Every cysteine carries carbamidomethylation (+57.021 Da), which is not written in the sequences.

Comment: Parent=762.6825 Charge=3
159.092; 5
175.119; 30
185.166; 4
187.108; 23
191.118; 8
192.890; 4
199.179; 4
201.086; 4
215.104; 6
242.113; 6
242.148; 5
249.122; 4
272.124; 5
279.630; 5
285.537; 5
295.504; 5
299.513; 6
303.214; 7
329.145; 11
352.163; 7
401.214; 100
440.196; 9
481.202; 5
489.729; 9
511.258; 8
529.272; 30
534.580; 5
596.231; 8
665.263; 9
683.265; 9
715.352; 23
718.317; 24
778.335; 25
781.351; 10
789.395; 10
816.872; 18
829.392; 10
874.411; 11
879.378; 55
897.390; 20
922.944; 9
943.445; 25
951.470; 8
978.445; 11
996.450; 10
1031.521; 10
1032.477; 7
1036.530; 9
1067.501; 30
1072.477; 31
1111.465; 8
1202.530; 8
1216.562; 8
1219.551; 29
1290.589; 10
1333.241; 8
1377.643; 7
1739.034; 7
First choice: DVHEDSITVAFENNWQPER
P(correct): 0.90
Runners-up: none
Calculated mass: 2285.0349 Da
Error: -4.0 ppm
Backbone bonds with an ion: 15 of 18
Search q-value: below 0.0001
Organism: Mus musculus
Peak annotations: imm. W = 159.092; y1 = 175.119; a2 = 187.108; b2 = 215.104; b3 = 352.163; y3 = 401.214; b8-H2O^2 = 440.196; b4 = 481.202; b9-H2O^2 = 489.729; y4-H2O = 511.258; y4 = 529.272; b5 = 596.231; b6-H2O = 665.263; b6 = 683.265; y5 = 715.352; b7-H2O = 778.335; y6 = 829.392; b15^2 = 879.378; b8 = 897.390; y7 = 943.445; b9-H2O = 978.445; b9 = 996.450; b10 = 1067.501; y8 = 1072.477; y9-NH3 = 1202.530; y9 = 1219.551; y10 = 1290.589

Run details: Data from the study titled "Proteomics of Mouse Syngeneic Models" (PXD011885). The sample comes from Mus musculus. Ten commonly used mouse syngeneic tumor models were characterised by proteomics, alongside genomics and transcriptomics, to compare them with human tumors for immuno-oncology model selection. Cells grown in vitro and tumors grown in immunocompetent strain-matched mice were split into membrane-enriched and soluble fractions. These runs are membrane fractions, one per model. Recorded for this sample: strain: LLCsr; tumor type: lung cancer; extract: membrane-enriched fraction. Enzyme: trypsin. Which instrument and fragmentation? Q Exactive and HCD.